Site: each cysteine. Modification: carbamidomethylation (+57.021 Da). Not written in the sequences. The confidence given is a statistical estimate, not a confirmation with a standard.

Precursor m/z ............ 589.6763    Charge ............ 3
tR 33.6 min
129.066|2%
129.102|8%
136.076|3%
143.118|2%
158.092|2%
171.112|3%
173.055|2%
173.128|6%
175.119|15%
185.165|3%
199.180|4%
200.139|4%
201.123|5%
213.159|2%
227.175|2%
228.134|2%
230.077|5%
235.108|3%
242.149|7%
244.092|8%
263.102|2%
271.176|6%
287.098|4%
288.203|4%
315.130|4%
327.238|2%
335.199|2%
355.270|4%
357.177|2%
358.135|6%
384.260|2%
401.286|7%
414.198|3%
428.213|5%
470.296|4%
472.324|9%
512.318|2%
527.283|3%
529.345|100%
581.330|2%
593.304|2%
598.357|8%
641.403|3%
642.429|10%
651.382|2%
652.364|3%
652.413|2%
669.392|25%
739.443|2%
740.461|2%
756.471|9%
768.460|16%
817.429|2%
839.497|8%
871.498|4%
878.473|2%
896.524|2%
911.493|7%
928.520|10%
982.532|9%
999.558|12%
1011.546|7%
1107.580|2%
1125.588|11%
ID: KLLDQAVAGDNIGALLR
Match probability: 99%
Precursor mass error: +1.2 ppm; Explained intensity: 88%; Cleavages seen: 14 of 16; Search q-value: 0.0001; Taxon: Acetivibrio thermocellus; Precursor neutral mass: 1766.007 Da; Stretches of unproven order: K1-L3
Assigned peaks: 529.345 = y5, 669.392 = b6, 768.460 = b7, 175.119 = y1, 999.558 = y10, 1125.588 = b11, 642.429 = y6, 928.520 = y9, 472.324 = y4, 756.471 = y7, 982.532 = y10-NH3, 598.357 = b5, 244.092 = internal DQ, 839.497 = b8, 911.493 = y9-NH3, 1011.546 = b10, 401.286 = y3, 242.149 = internal AVA, 358.135 = internal AGDN, 271.176 = y2-NH3, 428.213 = internal LDQA, 230.077 = internal DN, 470.296 = b4, 288.203 = y2, 287.098 = internal GDN, 315.130 = internal DQA, 355.270 = b3, 199.180 = internal LL-CO, 200.139 = internal NI-CO, 871.498 = y8, 171.112 = internal AV, 652.364 = b6-NH3, 414.198 = internal DQAV, 227.175 = internal LL, 896.524 = b9, 740.461 = a7, 173.055 = internal GD, 739.443 = y7-NH3, 581.330 = b5-NH3, 335.199 = b6++, 357.177 = internal LDQ, 129.066 = internal AG, 1107.580 = b11-H2O, 512.318 = y5-NH3, 158.092 = y1-NH3, 143.118 = internal AV-CO, 228.134 = internal NI, 651.382 = b6-H2O, 384.260 = y3-NH3

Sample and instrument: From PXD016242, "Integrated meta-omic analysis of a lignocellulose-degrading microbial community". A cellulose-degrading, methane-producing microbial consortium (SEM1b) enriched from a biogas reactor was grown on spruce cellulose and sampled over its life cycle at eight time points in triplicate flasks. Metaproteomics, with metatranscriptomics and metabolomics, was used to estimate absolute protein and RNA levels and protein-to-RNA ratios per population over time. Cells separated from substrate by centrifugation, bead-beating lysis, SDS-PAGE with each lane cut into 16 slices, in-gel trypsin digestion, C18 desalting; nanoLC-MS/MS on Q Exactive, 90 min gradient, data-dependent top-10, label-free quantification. The proteins had been digested by trypsin. The instrument was Q Exactive, and the fragmentation method was HCD.